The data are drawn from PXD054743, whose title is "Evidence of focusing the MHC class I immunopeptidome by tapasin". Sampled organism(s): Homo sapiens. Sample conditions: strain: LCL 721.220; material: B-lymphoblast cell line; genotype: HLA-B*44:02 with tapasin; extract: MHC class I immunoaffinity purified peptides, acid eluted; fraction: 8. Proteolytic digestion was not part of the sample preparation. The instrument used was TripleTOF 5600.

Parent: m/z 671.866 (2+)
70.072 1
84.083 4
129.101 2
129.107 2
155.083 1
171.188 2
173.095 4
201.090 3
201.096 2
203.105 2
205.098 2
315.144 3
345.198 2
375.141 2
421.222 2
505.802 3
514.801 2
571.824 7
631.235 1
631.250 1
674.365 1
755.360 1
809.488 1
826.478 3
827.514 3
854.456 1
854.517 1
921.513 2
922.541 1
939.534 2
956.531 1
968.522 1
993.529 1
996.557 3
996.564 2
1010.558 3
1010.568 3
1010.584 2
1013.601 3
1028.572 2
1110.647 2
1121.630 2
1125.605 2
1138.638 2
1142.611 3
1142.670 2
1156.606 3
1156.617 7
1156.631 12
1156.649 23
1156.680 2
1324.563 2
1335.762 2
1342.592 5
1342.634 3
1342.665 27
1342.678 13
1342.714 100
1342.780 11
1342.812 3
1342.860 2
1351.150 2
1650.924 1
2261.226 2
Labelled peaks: 173.10 [a2+]; 201.09 [b2+]; 205.10 [y1+]; 315.14 [y2-H2O+]; 571.82 [y9++]; 826.48 [y6-NH3+]; 854.46 [b8+]; 939.53 [y7-NH3+]; 993.53 [b9-NH3+]; 996.56 [y8-NH3+]; 1010.57 [b9+]; 1013.60 [y8+]; 1125.61 [y9-NH3+]; 1138.64 [b10+]
Rank 1: AEEGLRVVRQW
Probability correct: 90%
Modifications: none | Formula: C59H95N19O17 | Backbone bonds with an ion: 5 of 10 | Source protein: Phosphatidylserine lipase ABHD16A (ABHD16A, O95870) | Species: Homo sapiens | Precursor neutral mass: 1341.717 Da